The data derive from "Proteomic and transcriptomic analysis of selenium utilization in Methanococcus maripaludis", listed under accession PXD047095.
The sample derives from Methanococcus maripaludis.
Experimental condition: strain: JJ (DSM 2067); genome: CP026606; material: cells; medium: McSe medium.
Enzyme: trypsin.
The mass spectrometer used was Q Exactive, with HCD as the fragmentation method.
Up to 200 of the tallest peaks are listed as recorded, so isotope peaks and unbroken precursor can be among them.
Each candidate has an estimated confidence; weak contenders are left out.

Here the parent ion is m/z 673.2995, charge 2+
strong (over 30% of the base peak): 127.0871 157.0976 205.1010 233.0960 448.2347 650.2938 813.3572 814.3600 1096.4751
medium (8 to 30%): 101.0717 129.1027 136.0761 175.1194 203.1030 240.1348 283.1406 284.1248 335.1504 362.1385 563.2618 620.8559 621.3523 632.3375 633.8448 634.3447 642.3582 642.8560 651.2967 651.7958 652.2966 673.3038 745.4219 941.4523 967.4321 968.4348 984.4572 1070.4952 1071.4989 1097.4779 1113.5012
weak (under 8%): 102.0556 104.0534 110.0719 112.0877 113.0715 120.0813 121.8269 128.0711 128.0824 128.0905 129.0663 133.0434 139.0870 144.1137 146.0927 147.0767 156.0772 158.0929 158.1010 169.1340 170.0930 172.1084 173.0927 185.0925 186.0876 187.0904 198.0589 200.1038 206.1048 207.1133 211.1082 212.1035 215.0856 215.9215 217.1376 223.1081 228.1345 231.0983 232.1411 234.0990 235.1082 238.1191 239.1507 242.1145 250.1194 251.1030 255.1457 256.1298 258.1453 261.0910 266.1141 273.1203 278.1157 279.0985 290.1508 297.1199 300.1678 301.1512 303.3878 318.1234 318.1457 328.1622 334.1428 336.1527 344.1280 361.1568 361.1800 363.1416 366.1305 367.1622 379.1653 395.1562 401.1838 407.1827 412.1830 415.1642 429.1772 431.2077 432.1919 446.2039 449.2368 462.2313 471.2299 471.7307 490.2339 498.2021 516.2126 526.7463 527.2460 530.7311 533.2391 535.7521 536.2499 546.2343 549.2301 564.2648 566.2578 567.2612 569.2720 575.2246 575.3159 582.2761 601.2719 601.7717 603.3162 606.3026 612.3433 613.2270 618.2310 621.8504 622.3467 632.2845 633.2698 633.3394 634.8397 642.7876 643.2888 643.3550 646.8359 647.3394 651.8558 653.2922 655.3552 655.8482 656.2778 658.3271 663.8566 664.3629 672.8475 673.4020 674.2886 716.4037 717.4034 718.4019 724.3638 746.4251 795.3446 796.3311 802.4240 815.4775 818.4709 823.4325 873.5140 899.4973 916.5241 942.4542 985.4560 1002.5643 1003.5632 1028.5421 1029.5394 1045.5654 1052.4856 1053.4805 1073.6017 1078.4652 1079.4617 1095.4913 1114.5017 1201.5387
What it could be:
- TMEK[Carbamyl]YSDIC[Carbamidomethyl]R	0.90
Modifications: carbamylation on K4 and carbamidomethylation on C9
Calculated mass: 1344.5802 Da
Precursor mass error: +3.1 ppm
Matched intensity: 52%
Assignments: {"813.36": "y6", "205.10": "a2", "650.29": "y5", "233.10": "b2", "448.23": "y3", "1096.48": "y8-NH3", "814.36": "y6 iso1", "967.43": "y7-NH3", "563.26": "y4", "175.12": "y1", "136.08": "imm. Y", "335.15": "y2", "283.14": "internal-EK[Carbamyl]-H2O", "362.14": "b3", "651.30": "y5 iso1", "1097.48": "y8-NH3 iso1", "652.30": "y5 iso2", "1113.50": "y8", "968.43": "y7-NH3 iso1", "984.46": "y7", "449.24": "y3 iso1", "261.09": "internal-ME", "104.05": "imm. M", "318.12": "y2-NH3", "301.15": "internal-EK[Carbamyl]", "344.13": "b3-H2O", "516.21": "b4-NH3", "102.06": "imm. E", "1114.50": "y8 iso1", "158.09": "y1-NH3", "564.26": "y4 iso1", "206.10": "a2 iso1", "985.46": "y7 iso1", "533.24": "b4", "407.18": "y6 2+", "215.09": "b2-H2O", "432.19": "internal-MEK[Carbamyl]", "112.09": "imm. R-NH3", "1095.49": "y8-H2O", "796.33": "y6-NH3", "633.27": "y5-NH3", "795.34": "y6-H2O", "366.13": "internal-YSD", "223.11": "internal-YS-CO", "632.28": "y5-H2O", "133.04": "imm. C(cam)", "431.21": "y3-NH3", "234.10": "b2 iso1", "334.14": "a3", "251.10": "internal-YS", "363.14": "b3 iso1", "336.15": "y2 iso1", "546.23": "y4-NH3"}